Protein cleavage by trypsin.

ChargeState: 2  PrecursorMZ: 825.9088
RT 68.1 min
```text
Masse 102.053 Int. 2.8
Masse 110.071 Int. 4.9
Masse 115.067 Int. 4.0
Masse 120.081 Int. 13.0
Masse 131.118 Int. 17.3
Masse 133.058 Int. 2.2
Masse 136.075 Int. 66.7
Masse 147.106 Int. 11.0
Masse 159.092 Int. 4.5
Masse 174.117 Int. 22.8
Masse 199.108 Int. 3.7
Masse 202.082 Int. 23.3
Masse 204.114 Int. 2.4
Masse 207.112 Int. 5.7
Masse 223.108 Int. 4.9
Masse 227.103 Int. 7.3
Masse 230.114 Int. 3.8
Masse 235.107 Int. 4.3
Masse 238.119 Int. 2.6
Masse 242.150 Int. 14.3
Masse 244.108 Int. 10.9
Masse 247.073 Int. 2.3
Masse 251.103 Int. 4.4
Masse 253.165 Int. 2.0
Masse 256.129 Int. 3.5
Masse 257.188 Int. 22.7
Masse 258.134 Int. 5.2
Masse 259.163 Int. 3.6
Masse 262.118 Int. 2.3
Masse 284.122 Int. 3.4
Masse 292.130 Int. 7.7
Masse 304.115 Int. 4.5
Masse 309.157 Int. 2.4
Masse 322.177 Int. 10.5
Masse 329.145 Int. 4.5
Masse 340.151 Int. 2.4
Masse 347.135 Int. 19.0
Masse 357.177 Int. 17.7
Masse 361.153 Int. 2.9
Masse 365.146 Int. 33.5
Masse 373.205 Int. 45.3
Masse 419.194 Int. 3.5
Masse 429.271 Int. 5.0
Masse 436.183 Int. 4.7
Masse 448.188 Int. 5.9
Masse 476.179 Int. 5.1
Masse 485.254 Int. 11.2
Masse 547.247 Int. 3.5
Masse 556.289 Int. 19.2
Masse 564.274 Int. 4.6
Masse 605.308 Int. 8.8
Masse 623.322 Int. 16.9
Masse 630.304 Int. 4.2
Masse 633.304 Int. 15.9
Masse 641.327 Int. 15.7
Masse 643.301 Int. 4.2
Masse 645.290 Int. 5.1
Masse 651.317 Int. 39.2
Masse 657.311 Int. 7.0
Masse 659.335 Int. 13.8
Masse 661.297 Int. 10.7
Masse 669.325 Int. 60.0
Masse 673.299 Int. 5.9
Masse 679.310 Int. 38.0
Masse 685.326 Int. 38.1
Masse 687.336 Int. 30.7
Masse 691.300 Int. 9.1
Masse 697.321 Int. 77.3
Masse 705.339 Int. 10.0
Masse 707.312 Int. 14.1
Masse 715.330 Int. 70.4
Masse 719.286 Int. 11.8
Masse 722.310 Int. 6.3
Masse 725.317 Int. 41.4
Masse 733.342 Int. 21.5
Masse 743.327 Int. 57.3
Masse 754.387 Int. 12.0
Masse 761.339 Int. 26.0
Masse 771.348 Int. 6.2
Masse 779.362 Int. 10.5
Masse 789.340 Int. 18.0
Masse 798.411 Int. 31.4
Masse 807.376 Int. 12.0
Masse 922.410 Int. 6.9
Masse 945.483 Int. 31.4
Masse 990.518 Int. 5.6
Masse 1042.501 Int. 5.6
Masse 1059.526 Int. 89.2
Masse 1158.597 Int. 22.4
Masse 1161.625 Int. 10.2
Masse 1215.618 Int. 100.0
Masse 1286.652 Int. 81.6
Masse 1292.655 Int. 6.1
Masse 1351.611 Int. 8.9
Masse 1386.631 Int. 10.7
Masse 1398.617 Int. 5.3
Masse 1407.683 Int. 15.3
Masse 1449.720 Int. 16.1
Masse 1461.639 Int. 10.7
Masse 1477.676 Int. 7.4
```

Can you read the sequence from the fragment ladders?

In neutral form, the 2+ precursor at m/z 825.9088 has a mass of 1649.803 Da.

y ions in order from the C-terminus, measured from water plus a proton (19.018):
y 485.254: +466.236 = an open gap
y 556.289: +71.035 = A
y 685.326: +129.037 = E
y 798.411: +113.085 = L/I
y 945.483: +147.072 = F
y 1059.526: +114.043 = N
y 1158.597: +99.071 = V
y 1215.618: +57.021 = G
y 1286.652: +71.034 = A
y 1449.720: +163.068 = Y
From the last y ion to the whole peptide (MH+): 201.09 = possibly N + S

b-ion series, N-terminus onward, starting at 1.007 (a proton):
b2 202.082: +201.075 = possibly N + S
b3 365.146: +163.064 = Y
b4 436.183: +71.037 = A

Putting the steps together: [201.075]YAGVNFLEA[466.236]. This is not a full sequence. L is written for L/I.

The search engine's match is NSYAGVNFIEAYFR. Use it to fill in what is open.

201.075 = NS (calculated 201.075)
466.236 = YFR (calculated 466.233)
Its calculated mass is 1649.784 Da, and the precursor gives 1649.803.

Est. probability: 0.90
Marked peaks:
485.254 → y3
556.289 → y4
685.326 → y5
798.411 → y6
945.483 → y7
1059.526 → y8
1158.597 → y9
1215.618 → y10
1286.652 → y11
1449.720 → y12
202.082 → b2
365.146 → b3
436.183 → b4
1042.501 → y8-17
347.135 → b3-18
476.179 → b5-17
292.130 → int YAG
120.081 → immonium F
136.075 → immonium Y